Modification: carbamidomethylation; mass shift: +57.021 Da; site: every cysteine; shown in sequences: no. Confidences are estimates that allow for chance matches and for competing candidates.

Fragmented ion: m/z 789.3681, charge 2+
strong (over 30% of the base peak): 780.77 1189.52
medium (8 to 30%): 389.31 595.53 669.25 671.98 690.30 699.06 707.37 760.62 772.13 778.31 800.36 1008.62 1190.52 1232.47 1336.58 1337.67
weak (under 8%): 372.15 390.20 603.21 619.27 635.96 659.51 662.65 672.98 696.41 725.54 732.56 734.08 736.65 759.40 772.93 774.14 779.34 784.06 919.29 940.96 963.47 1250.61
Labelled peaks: 800.36 y(6), 963.47 y(7), 1189.52 y(9), 595.53 y(9)++, 1336.58 y(10), 669.25 y(10)++, 725.54 y(11)++, 389.31 b(3), 778.31 b(6), 699.06 b(11)++, 372.15 b(3)-NH3, 1232.47 b(10)-NH3, 780.77 prec-H2O++, 779.34 b(6) iso1, 1190.52 y(9) iso1
Hits: {"QIFPEYKNNDFY": "confident, 99%"}
Molecular formula: C75H100N16O22
Theoretical neutral mass: 1576.7198 Da
Error: +1.2 ppm
Intensity explained: 55%
Bonds covered: 6 of 11
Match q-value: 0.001
Source protein: Probable serine carboxypeptidase CPVL (CPVL, Q9H3G5)
Location: 188-199
Precursor neutral mass: 1576.722 Da
Order taken from the database: P4-E5, K7-F11

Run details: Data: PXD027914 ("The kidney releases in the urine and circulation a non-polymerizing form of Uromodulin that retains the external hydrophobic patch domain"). Species of origin: Homo sapiens. Experimental condition: method: Orbitrap Fusion Lumos, chymotrypsin digest, CID. The protease used was chymotrypsin. Which fragmentation method? CID. Fragments were measured at unit resolution, so match them within 0.5 m/z.